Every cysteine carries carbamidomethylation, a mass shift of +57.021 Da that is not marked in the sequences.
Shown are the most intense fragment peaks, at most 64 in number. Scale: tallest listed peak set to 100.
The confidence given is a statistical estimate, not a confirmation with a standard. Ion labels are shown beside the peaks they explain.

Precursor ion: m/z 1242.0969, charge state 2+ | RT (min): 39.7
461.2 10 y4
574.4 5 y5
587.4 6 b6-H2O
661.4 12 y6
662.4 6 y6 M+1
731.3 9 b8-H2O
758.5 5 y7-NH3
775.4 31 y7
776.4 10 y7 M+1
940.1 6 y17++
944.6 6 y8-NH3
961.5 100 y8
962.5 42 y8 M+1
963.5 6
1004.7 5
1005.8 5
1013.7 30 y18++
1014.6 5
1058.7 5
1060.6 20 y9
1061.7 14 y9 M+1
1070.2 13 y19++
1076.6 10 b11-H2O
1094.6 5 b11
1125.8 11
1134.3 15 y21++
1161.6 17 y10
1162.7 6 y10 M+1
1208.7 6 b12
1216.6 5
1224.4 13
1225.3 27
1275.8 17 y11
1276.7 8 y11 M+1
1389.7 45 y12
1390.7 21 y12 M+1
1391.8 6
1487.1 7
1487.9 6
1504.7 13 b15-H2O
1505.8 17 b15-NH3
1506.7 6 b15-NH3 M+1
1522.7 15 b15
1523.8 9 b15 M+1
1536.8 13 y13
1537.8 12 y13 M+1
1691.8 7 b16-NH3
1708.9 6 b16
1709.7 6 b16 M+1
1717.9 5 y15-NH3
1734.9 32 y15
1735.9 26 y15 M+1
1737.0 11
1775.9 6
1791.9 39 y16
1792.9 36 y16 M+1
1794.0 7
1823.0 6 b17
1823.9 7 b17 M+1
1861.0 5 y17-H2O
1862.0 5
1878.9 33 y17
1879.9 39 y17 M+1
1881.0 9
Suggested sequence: TDGALFSGPTFNNTVWNSLTANR
Estimated probability: 0.99
Modifications: none
Backbone bonds with an ion: 16 of 22
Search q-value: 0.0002
Order not shown by the fragments: T1-D2, G3-A4, P9-T10, T20-R23

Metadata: The sample was sourced from Mycobacterium tuberculosis variant bovis BCG. The sample: strain: BCG; material: membrane vesicles; extract: SDS-PAGE in-gel tryptic digest. Proteolysis was carried out with trypsin. Analysis was carried out on LTQ Orbitrap Velos Pro. Fragment masses are of low resolution, good to about 0.5 m/z.